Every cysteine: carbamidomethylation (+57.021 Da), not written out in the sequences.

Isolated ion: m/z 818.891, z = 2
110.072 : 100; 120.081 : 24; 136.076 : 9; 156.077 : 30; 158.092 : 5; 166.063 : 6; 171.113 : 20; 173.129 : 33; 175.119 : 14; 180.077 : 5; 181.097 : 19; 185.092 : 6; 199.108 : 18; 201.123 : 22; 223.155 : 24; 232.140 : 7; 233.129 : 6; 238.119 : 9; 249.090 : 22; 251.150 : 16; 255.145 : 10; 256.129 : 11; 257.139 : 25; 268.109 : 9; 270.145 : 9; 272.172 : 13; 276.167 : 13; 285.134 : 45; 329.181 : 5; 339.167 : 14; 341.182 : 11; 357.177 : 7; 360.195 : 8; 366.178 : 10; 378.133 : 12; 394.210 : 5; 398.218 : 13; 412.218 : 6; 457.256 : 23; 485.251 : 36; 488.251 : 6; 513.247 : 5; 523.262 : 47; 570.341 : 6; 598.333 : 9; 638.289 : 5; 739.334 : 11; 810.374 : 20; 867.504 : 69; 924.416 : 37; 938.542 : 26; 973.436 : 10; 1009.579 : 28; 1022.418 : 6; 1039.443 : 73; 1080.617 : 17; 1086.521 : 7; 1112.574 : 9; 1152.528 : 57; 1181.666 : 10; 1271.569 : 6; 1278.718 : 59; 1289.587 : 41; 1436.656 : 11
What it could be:
- SIFHIDNATDYQGR - 99%
Modifications: none
Calculated mass: 1635.7641 Da
Bonds covered: 12 of 13
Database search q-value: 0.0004
Observed mass: 1635.767 Da
Order taken from the database: S1-I2
Peak identities:
y(1) 175.119
y(2) 232.140
y(3) 360.195
y(4) 523.262
y(5) 638.289
y(6) 739.334
y(7) 810.374
y(8) 924.416
y(9) 1039.443
y(10) 1152.528
y(11) 1289.587
y(12) 1436.656
b(2) 201.123
b(4) 485.251
b(5) 598.333
y(1)-NH3 158.092
y(9)-NH3 1022.418
y(11)-H2O 1271.569
a(2) 173.129
a(4) 457.256
a(5) 570.341
internal HI-CO 223.155
internal HI 251.150
internal FH-CO 257.139
internal FH 285.134
internal HID 366.178
internal IFH 398.218
internal FHID 513.247
imm(H) 110.072
imm(F) 120.081
imm(Y) 136.076

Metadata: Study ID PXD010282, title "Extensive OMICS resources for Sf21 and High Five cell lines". Organisms in this study: Spodoptera frugiperda and Trichoplusia ni. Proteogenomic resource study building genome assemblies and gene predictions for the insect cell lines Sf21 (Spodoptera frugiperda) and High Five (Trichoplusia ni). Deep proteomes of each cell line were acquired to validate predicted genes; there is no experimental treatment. Conditions of this sample: strain: Sf21; material: cells; extract: tryptic peptides, high pH reversed-phase prefractionated; method: MaxQuant Andromeda peak list, HCD FTMS. Cleaved with trypsin. Fragment peaks have been charge-reduced to 1+ wherever their charge could be determined.